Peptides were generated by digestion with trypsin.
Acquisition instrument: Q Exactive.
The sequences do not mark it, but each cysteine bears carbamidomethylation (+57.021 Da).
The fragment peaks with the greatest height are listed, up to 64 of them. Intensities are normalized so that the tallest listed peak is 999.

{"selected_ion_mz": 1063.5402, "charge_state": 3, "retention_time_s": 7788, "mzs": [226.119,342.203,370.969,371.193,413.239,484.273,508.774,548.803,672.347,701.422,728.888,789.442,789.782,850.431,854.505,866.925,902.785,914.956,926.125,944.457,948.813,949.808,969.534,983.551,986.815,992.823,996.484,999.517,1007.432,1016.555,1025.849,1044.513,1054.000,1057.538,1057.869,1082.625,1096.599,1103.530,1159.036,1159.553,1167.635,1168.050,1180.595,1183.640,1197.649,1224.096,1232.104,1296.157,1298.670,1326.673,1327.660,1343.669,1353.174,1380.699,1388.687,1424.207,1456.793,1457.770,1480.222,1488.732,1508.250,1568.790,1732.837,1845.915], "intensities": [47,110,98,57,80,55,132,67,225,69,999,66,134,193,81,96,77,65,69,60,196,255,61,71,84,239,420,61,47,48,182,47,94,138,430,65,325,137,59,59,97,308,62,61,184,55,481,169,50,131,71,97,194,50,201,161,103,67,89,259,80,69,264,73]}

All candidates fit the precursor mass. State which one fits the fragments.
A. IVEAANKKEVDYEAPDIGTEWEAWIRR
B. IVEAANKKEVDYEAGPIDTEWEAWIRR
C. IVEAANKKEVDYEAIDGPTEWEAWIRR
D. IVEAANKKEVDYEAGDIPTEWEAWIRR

Choice D, IVEAANKKEVDYEAGDIPTEWEAWIRR.

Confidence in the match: confident
Peak assignments: 342.203: b3, 371.193: internal-VEAA, 413.239: b4, 484.273: b5, 508.774: y7 2+, 672.347: y10 2+, 701.422: y5, 728.888: y11 2+, 850.431: y14 2+, 854.505: b8, 866.925: b16 2+, 914.956: y15 2+, 949.808: y24 3+, 983.551: b9, 992.823: y25 3+, 996.484: y16 2+, 999.517: y7-NH3, 1016.555: y7, 1025.849: y26 3+, 1054.000: y17 2+, 1057.538: precursor-H2O 3+, 1057.869: precursor-NH3 3+, 1082.625: b10, 1103.530: y18 2+, 1159.036: y19-H2O 2+, 1159.553: y19-NH3 2+, 1168.050: y19 2+, 1197.649: b11, 1232.104: y20 2+, 1296.157: y21 2+, 1326.673: y10-NH3, 1343.669: y10, 1353.174: y22 2+, 1388.687: y23 2+, 1424.207: y24 2+, 1480.222: y25-NH3 2+, 1488.732: y25 2+, 1732.837: b16, 1845.915: b17